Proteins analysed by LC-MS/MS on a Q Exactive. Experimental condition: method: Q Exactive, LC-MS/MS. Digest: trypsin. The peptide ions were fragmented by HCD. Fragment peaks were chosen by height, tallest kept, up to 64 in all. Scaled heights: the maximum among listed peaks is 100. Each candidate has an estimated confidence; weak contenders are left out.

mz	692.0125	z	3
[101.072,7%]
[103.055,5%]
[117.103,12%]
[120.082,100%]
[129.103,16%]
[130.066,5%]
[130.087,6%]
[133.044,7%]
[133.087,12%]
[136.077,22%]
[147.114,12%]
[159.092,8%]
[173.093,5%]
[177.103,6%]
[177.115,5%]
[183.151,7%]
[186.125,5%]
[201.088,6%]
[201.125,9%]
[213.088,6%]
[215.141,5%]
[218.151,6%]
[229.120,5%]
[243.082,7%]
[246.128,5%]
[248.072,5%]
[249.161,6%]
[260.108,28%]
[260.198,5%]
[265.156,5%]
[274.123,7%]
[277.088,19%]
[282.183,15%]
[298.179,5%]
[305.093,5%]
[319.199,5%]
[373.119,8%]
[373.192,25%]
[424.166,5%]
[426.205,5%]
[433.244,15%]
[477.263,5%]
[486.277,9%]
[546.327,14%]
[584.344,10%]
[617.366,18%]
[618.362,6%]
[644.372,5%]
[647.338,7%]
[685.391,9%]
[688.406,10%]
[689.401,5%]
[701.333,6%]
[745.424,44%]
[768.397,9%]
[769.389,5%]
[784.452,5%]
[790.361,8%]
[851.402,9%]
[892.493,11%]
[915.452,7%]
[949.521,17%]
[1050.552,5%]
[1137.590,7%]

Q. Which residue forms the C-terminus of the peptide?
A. Lysine, i.e. K.

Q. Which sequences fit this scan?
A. VC(+57.02)LISC(+57.02)GFSTGFGAAINTAK, almost certain

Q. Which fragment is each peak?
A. {"y1": 147.11, "y2": 218.15, "y3": 319.20, "y4": 433.24, "y5": 546.33, "y6": 617.37, "y7": 688.41, "y8": 745.42, "y9": 892.49, "y10": 949.52, "y12": 1137.59, "b2": 260.11, "b3": 373.19, "b4": 486.28, "b7": 790.36, "y1-H2O": 129.10, "y1-NH3": 130.09, "y2-NH3": 201.13, "y5-NH3++": 265.16, "int TA": 173.09, "int C(+57.02)L-CO": 246.13, "int SC(+57.02)": 248.07, "int C(+57.02)L": 274.12, "int SC(+57.02)G": 305.09, "immonium F": 120.08, "immonium C(cam)": 133.04}

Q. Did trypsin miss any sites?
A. Count: 0.

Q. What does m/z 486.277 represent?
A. m/z 486.277 is labelled b4, which refers to the first 4 residues (VCLI), charge 1+.

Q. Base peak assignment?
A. The peak at m/z 120.082 comes from immonium F, that is, the immonium ion of phenylalanine.